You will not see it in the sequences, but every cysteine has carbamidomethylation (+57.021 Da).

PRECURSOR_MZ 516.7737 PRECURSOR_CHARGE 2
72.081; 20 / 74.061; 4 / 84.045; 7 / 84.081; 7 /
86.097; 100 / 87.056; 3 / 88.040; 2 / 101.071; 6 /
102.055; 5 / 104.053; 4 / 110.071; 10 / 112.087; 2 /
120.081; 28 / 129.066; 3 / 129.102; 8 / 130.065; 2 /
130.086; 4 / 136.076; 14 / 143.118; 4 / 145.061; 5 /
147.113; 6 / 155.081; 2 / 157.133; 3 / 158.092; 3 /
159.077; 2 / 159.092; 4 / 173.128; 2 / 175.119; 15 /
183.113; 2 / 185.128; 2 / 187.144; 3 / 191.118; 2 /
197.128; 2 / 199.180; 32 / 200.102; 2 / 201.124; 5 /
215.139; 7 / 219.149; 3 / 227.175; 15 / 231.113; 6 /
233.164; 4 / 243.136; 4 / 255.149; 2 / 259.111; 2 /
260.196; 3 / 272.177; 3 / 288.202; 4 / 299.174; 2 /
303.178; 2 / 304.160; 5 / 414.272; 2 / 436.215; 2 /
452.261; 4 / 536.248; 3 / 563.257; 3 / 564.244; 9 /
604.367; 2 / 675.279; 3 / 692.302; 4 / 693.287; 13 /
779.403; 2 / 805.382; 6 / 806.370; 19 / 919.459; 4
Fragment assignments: 175.12 [y1 +R] | 304.16 [y2 +Q[Deamidated]] | 564.24 [y4 +ME] | 693.29 [y5 +E] | 806.37 [y6 +I] | 919.46 [y7 +L] | 227.18 [b2 +LL] | 158.09 [y1-NH3] | 675.28 [y5-H2O] | 199.18 [a2] | 215.14 [int. IE-CO] | 243.14 [int. IE] | 84.05 [imm E-H2O] | 86.10 [imm L/I] | 102.06 [imm E] | 104.05 [imm M] | 112.09 [imm R-NH3]
Leading candidate: LLIEMEQ[Deamidated]R, 95%
Formula: C44H77N11O15S; Calculated monoisotopic mass: 1031.5321 Da; Error: +0.7 ppm; Matched intensity: 53%; Bonds covered: 6 of 7; Order not shown by the fragments: M5-E6

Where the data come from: Organism(s): Mus musculus. enzyme=trypsin. Mass spectrometer Q Exactive Plus, fragmentation HCD.